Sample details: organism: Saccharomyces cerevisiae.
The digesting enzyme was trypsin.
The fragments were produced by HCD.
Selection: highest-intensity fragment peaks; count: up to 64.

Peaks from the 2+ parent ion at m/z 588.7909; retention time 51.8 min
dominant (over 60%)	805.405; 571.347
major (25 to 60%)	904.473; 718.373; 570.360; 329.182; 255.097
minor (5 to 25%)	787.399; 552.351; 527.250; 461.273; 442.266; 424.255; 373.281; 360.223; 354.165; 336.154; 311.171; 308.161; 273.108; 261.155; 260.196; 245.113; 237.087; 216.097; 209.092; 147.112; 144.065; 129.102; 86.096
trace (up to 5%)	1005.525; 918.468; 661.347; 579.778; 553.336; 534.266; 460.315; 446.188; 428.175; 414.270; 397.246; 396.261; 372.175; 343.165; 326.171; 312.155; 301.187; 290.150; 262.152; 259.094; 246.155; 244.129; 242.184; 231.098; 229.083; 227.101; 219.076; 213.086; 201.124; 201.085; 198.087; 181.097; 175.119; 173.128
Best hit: (ac)-ETVSGAETVNK
Conf.: 85%
Competing matches: something unlisted, probability 15%
PTMs: acetylation on the N-terminus
Mass error: +0.2 ppm
Intensity explained: 42%
Bond coverage: 9 of 10
Residues whose order the peaks leave open: A6-E7
Ion assignments:
129.102,y1-H2O
144.065,a1
147.112,y1
198.087,internal SGA-H2O
216.097,internal SGA
244.129,y2-NH3
245.113,a2
255.097,b2-H2O
261.155,y2
273.108,b2
354.165,b3-H2O
360.223,y3
372.175,b3
461.273,y4
579.778,precursor-H2O++
661.347,y6
718.373,y7
787.399,y8-H2O
805.405,y8
904.473,y9
1005.525,y10